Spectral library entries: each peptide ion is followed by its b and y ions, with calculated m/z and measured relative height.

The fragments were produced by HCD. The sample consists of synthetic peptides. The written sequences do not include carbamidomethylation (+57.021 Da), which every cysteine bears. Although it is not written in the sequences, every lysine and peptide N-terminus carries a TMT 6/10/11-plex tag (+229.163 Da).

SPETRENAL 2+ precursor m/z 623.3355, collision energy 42
132.102 12 y1
203.139 14 y2
317.202 99 b1
400.727 22 b5(2+)
414.255 3 b2
465.238 13 y8(2+)
522.270 15 b7(2+)
543.298 100 b3
557.788 9 b8(2+)
602.326 10 y5
644.345 30 b4
703.373 68 y6
832.416 5 y7
929.469 51 y8
1043.532 3 b7

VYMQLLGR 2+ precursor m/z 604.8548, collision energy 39
175.119 88 y1
232.140 21 y2
329.239 77 b1
345.224 14 y3
359.207 4 y6(2+)
458.309 13 y4
492.302 52 b2
586.367 14 y5
623.342 57 b3
717.408 21 y6
751.401 100 b4
864.485 57 b5
880.471 68 y7
977.569 15 b6
1034.591 12 b7

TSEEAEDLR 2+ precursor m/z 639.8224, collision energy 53
175.119 100 y1
288.203 46 y2
331.218 16 b1
403.230 2 y3
418.250 15 b2
547.292 22 b3
676.335 17 b4
747.372 2 b5

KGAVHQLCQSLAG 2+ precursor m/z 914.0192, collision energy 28
475.251 1 y5
540.340 22 b6(2+)
587.428 6 b1
596.882 22 b7(2+)
635.282 3 y6
676.897 24 b8(2+)
715.487 4 b3
740.927 43 b9(2+)
748.366 1 y7
784.443 50 b10(2+)
814.555 12 b4
840.985 60 b11(2+)
876.503 100 b12(2+)
951.614 12 b5
1013.483 6 y9
1079.673 7 b6
1192.757 7 b7
1240.610 1 y12
1352.787 1 b8

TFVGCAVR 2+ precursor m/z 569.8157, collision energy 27
175.119 100 y1
274.187 3 y2
331.218 33 b1
345.224 4 y3
478.286 13 b2
562.277 19 y5
577.355 22 b3
634.376 7 b4
661.345 13 y6
794.407 12 b5
808.413 26 y7
865.444 37 b6
964.512 29 b7

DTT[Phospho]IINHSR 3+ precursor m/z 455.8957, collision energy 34
175.119 13 y1
200.109 17 y3(2+)
257.130 19 y4(2+)
262.151 24 y2
313.672 12 y5(2+)
345.197 9 b1
370.214 2 y6(2+)
399.210 42 y3
446.245 8 b2
513.253 100 y4
626.337 34 y5
739.421 1 y6